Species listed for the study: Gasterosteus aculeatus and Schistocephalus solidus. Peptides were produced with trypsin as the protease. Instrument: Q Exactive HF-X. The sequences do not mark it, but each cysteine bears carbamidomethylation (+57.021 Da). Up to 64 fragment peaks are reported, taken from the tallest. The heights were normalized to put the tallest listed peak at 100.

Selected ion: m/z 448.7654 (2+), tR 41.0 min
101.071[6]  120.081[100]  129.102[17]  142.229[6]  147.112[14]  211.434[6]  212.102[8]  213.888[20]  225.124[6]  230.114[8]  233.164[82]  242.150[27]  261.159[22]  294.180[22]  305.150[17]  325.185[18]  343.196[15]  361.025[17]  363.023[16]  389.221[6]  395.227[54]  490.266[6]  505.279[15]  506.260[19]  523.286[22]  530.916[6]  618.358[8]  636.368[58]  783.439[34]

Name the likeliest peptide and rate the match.
LFLQTFK
Est. probability: 99%

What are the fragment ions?
mz,ion
101.071,imm. Q
120.081,imm. F
129.102,y1-H2O
147.112,y1
212.102,int. QT-H2O
230.114,int. QT
233.164,a2
242.150,int. LQ
261.159,b2
294.180,y2
325.185,int. LQT-H2O
343.196,int. LQT
395.227,y3
490.266,int. FLQT
505.279,y4-H2O
506.260,y4-NH3
523.286,y4
618.358,y5-H2O
636.368,y5
783.439,y6

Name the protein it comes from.
Parvalbumin (A0AAQ4REU9, Gasterosteus aculeatus), residues 67 to 73 (not unique: other genes encoding it, 1).

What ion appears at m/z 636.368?
The annotation at m/z 636.368 is y5, which stands for the last 5 residues (LQTFK), charge 1+.

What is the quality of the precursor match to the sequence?
The error is -0.5 ppm, given a calculated m/z of 448.7656.